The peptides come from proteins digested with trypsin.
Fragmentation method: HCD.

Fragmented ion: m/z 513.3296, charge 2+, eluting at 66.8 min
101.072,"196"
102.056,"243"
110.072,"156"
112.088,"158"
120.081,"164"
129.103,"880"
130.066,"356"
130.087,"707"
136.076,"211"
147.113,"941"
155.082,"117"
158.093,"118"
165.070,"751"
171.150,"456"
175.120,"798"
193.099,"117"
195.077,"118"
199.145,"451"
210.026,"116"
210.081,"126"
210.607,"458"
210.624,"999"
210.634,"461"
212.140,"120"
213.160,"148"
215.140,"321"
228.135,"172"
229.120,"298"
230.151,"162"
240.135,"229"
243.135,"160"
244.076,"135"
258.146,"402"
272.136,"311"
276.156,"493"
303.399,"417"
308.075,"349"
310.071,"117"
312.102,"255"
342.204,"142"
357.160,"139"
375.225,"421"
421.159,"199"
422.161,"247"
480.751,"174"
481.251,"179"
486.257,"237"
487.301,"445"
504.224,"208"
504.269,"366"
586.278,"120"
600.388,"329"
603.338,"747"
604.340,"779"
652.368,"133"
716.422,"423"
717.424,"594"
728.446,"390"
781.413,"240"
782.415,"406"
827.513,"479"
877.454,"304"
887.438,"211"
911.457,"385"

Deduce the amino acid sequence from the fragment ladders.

Converting the precursor at m/z 513.3296 (2+) to neutral mass gives 1024.645 Da.

With water plus a proton (19.018) as the starting point, the y ladder from the C-terminus reads:
y1 175.120: +156.102 = R
y 487.301: +312.181 = an open gap
y 600.388: +113.087 = L/I
y 728.446: +128.058 = Q
y 827.513: +99.067 = V
Delta (MH+ - last y): 198.14 = maybe V + V

Together the steps give {198.14}VQL{312.181}R, with each open stretch written as its mass. Mass does not tell L from I, so L stands for either.

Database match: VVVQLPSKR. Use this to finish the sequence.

- VV: calculated 198.137, observed 198.14
- PSK: calculated 312.180, observed 312.181
Calculated mass 1024.639 Da; observed 1024.645 Da.

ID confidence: very high
Peaks accounted for:
175.120  y1 +R
487.301  y4 +PSK
600.388  y5 +L
728.446  y6 +Q
827.513  y7 +V
199.145  b2 +VV
158.093  y1-NH3
171.150  a2
101.072  immonium Q
112.088  immonium R-NH3
Likely interfering peptide: M[Oxidation]C[Carbamidomethyl]LVEVEK (2+), giving y1 147.113, y2 276.156, b2 308.075, y3 375.225, b3 421.159, y4 504.269, y5 603.338, y6 716.422